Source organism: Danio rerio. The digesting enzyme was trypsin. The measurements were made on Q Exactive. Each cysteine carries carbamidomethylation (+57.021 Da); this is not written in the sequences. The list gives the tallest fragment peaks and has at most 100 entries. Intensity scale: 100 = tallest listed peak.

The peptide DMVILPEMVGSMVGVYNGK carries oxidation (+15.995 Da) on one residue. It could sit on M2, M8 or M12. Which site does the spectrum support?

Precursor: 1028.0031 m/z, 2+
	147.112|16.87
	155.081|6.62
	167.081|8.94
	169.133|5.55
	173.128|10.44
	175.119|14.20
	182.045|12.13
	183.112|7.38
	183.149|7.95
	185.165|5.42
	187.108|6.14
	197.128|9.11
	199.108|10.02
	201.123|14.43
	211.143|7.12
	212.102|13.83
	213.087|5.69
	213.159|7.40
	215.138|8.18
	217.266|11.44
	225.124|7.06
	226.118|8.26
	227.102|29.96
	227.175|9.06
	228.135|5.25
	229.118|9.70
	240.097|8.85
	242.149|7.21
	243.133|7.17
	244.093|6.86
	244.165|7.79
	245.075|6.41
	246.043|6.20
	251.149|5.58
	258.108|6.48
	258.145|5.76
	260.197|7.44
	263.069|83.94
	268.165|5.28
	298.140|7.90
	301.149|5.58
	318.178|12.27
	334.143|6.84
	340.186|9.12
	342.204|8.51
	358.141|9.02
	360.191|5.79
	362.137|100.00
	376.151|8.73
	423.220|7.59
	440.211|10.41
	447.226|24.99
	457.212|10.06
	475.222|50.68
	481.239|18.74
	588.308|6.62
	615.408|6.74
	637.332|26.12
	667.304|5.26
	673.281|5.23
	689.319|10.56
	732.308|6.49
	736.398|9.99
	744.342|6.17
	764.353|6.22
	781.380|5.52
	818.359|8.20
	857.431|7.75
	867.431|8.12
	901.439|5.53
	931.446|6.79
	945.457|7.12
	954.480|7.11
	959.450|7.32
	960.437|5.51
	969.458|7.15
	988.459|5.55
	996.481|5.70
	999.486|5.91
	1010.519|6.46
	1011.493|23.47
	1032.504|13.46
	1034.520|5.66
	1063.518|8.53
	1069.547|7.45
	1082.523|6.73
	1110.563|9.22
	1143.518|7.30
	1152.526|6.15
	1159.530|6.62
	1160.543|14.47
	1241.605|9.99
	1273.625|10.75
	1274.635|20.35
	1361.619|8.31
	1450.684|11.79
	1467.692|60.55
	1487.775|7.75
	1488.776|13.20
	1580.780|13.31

b2 at 263.069, b3 at 362.137 and y14 at 1467.692 will fit M2 but will not fit M8. The evidence from b2 at 263.069, b3 at 362.137 and y14 at 1467.692 fits M2 and not M12. site: M2 | peptide: DM[+15.9949]VILPEMVGSMVGVYNGK.

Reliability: 99%
Assignments: 362.137 is b3, 263.069 is b2, 1467.692 is y14, 475.222 is b4, 227.102 is int PE, 637.332 is y6, 447.226 is a4, 1011.493 is y10, 481.239 is y4, 147.112 is y1, 1580.780 is y15, 318.178 is y3, 1450.684 is y14-NH3, 457.212 is b4-H2O, 199.108 is int PE-CO, 736.398 is y7, 1241.605 is y12, 1110.563 is y11, 340.186 is int LPE, 227.175 is int IL, 358.141 is int PEM, 867.431 is y8, 183.149 is int LP-CO, 298.140 is b3-CH4SO, 213.159 is int VI, 945.457 is b8, 211.143 is int LP, 954.480 is y9, 334.143 is a3, 588.308 is b5, 187.108 is y2-NH3, 301.149 is y3-NH3, 185.165 is int VI-CO